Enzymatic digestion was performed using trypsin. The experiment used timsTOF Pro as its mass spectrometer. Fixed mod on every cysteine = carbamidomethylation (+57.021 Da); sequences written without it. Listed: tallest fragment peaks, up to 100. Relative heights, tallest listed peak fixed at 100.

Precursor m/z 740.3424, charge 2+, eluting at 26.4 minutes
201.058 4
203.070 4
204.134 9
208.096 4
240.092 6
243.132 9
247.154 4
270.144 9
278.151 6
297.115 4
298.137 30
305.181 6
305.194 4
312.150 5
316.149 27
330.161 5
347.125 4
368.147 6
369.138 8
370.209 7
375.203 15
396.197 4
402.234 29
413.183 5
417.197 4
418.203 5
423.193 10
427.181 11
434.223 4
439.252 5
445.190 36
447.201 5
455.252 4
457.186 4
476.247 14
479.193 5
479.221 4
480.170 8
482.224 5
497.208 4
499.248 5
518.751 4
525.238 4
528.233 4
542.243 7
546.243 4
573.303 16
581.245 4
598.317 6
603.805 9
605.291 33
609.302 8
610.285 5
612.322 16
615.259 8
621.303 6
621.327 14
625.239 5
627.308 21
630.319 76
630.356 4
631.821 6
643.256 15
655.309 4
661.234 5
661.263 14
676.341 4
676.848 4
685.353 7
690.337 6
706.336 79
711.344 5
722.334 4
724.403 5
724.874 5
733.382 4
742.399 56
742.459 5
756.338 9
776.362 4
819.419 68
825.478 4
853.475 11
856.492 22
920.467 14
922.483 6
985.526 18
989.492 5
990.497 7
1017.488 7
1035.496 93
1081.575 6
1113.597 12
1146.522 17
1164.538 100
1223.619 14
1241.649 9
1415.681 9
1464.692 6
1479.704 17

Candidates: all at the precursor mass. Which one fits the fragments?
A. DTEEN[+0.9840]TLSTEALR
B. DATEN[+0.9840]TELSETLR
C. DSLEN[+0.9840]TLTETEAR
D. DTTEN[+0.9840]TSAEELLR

Option C: DSLEN[+0.9840]TLTETEAR. The matched b and y ions number 0 for A, 0 for B, 12 for C and 0 for D.

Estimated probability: 99%
Fragment ions:
- y(3), 375.203
- y(4), 476.247
- y(5), 605.291
- y(6), 706.336
- y(7), 819.419
- y(8), 920.467
- y(9), 1035.496
- y(10), 1164.538
- b(2), 203.070
- b(3), 316.149
- b(4), 445.190
- b(6), 661.263
- y(9)-H2O, 1017.488
- y(10)-H2O, 1146.522
- b(3)-H2O, 298.137
- b(4)-H2O, 427.181
- b(6)-H2O, 643.256
- b(7)-H2O, 756.338
- a(4), 417.197
- LE internal, 243.132